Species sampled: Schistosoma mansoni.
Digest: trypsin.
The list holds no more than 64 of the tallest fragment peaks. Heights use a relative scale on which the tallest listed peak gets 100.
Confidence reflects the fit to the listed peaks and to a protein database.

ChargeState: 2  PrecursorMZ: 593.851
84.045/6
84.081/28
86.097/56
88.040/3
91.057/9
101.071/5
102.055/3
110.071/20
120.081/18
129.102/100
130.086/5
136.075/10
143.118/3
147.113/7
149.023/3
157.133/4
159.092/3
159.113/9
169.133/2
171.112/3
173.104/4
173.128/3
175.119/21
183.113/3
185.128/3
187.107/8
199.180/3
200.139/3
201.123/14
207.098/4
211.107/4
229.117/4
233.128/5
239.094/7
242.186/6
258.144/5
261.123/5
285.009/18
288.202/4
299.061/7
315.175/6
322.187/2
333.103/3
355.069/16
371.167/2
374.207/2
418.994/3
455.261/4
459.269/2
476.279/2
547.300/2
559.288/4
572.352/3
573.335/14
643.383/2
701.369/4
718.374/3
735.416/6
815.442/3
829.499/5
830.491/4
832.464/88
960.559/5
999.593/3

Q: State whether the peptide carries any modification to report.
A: Yes; acetylation on the N-terminus.

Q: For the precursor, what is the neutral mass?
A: 1185.687 Da = 2 × (m/z − 1.00728).

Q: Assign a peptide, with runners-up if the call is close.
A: [Acetyl]-ALKPYLNAVR (confidence 0.99)

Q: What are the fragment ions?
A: 84.081 imm. K-NH3, 86.097 imm. L/I, 136.075 imm. Y, 175.119 y1, 374.207 int PYL, 459.269 y4, 559.288 int PYLNA, 572.352 y5, 735.416 y6, 815.442 y7-NH3, 832.464 y7, 960.559 y8

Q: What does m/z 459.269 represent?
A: What appears at m/z 459.269 is y4, namely the last 4 residues (NAVR), charge 1+.

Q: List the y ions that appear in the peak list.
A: y1, y4, y5, y6, y7 and y8.

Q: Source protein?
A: Actin-related protein 2/3 complex subunit 4 (A0A5K4FDI4), residues 2 to 11.